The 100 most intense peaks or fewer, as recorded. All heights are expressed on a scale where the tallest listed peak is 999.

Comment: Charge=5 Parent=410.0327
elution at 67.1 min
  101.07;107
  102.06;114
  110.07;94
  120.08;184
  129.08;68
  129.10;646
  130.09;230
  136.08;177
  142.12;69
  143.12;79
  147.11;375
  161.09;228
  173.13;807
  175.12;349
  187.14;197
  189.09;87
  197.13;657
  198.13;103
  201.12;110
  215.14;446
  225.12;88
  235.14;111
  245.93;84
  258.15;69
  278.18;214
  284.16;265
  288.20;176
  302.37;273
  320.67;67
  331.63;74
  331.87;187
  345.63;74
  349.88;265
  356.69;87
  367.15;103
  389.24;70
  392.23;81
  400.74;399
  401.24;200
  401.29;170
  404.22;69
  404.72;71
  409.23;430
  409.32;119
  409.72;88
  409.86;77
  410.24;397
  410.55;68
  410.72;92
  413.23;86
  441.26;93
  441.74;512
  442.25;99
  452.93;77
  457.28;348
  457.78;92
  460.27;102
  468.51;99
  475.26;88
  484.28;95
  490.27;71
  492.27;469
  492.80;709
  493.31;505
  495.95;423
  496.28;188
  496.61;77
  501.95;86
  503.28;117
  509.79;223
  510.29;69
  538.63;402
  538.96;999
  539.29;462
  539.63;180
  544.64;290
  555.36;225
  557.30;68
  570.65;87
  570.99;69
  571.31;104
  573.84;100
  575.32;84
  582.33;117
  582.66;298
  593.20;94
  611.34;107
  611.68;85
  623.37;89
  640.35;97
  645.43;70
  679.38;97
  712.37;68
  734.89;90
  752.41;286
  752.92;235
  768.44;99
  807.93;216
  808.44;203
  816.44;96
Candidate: ITSLQEEVKHLKHNLEK
Reliability: 99%
PTMs: none
Molecular formula: C90H152N26O28
Precursor mass error: +0.1 ppm
Bonds covered: 13 of 16
Protein match: Rho-associated protein kinase 1 (ROCK1, Q13464)
Organism: Homo sapiens
Observed mass: 2045.127 Da
Matched peaks:
* 147.11 = y1+
* 389.24 = y3+
* 503.28 = y4+
* 640.35 = y5+
* 320.67 = y5++
* 768.44 = y6+
* 441.26 = y7++
* 509.79 = y8++
* 573.84 = y9++
* 623.37 = y10++
* 752.41 = y12++
* 501.95 = y12+++
* 816.44 = y13++
* 544.64 = y13+++
* 582.33 = y14+++
* 611.34 = y15+++
* 215.14 = b2+
* 129.10 = y1-H2O+
* 130.09 = y1-NH3+
* 258.15 = y2-H2O+
* 679.38 = y11-NH3++
* 807.93 = y13-NH3++
* 197.13 = b2-H2O+
* 284.16 = b3-H2O+
* 187.14 = a2+
* 101.07 = Q immonium
* 102.06 = E immonium
* 110.07 = H immonium
* 198.13 = b2-H2O+ isotope
* 510.29 = y8++ isotope
* 611.68 = y15+++ isotope
* 752.92 = y12++ isotope
* 808.44 = y13-NH3++ isotope

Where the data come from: Species: Homo sapiens. Conditions of this sample: material: cultured breast cancer cells; fraction: 01. For digestion, trypsin was used. Fragment ions were generated by HCD.